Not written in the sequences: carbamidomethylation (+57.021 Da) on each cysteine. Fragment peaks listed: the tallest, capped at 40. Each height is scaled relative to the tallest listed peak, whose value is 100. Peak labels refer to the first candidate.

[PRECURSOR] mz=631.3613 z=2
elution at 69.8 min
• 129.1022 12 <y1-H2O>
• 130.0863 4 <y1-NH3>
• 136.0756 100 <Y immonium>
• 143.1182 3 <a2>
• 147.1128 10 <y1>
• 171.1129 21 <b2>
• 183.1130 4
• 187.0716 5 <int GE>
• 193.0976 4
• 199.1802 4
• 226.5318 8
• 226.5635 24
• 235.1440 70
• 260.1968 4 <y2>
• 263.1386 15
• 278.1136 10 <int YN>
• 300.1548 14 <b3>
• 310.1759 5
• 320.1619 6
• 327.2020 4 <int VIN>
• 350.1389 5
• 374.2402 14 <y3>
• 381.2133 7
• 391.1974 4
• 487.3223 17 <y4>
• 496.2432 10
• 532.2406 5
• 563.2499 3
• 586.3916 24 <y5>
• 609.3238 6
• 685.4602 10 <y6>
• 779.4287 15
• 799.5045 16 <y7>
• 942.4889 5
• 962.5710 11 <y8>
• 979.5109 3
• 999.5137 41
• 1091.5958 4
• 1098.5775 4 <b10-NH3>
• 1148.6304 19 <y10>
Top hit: IGEYNVVINLK (very high, 99%)
Matched intensity: 55%
Bond coverage: 10 of 10
Source protein: Methenyl tetrahydrofolate cyclohydrolase (Ferpe_1443, H9UDC1)
Precursor neutral mass: 1260.708 Da
Residues whose order the peaks leave open: none
Probably mixed in: YVGYGLIDAYK, 2+, precursor 631.33. Ions: 263.14 = b2, 310.18 = y2, 320.16 = b3, 381.21 = y3, 496.24 = y4, 609.32 = y5, 779.43 = y7, 942.49 = y8, 999.51 = y9

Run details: Source organism: Fervidobacterium pennivorans DSM 9078. Sample details: strain: DSM 9078; genome: CP003260. Digestion protease: trypsin. Analysis was carried out on Orbitrap Exploris 480.